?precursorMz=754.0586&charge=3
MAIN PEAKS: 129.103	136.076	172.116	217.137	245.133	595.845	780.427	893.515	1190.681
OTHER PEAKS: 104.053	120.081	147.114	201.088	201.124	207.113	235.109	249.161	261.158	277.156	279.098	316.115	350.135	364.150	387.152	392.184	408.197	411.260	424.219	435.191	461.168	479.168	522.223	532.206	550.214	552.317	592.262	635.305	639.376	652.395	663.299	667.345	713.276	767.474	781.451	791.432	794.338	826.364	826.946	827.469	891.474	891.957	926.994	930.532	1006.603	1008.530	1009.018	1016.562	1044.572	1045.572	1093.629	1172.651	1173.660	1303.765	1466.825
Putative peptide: MIYAEADYLPSIILDKYNK
Match probability: 99%
Next best: none in contention
Formula: C105H162N22O31S
Precursor mass error: +1.9 ppm
Matched intensity: 80%
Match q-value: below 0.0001
Protein: Methyltransferase related protein (MMP1307, Q6LXP2)
Residues: 97-115
Organism: Methanococcus maripaludis
Fragment annotation:
147.114  y1 +K
261.158  y2 +N
424.219  y3 +Y
552.317  y4 +K
667.345  y5 +D
780.427  y6 +L
893.515  y7 +I
1006.603  y8 +I
1093.629  y9 +S
1190.681  y10 +P
595.845  y10^2+
1303.765  y11 +L
652.395  y11^2+
1466.825  y12 +Y
791.432  y13^2+ +D
826.946  y14^2+ +A
891.474  y15^2+ +E
926.994  y16^2+ +A
1008.530  y17^2+ +Y
245.133  b2 +MI
408.197  b3 +Y
794.338  b7
129.103  y1-H2O
1173.660  y10-NH3
217.137  a2
201.088  int AE
201.124  int SI
207.113  int YA-CO
235.109  int YA
249.161  int IY-CO
277.156  int IY
279.098  int DY
316.115  int EAD
350.135  int ADY
364.150  int YAE
387.152  int AEAD
392.184  int DYL
411.260  int LPSI
435.191  int YAEA
639.376  int PSIILD
104.053  immonium M
136.076  immonium Y

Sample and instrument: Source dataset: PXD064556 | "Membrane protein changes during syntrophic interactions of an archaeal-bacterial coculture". Species in the dataset: Nitratidesulfovibrio vulgaris str. Hildenborough and Methanococcus maripaludis S2. The sample: treatment: monoculture; material: whole cells; medium: CCMA medium, anaerobic, 37 °C; time: stationary phase. The digesting enzyme was trypsin. Instrument and fragmentation method: Orbitrap Exploris 480, HCD.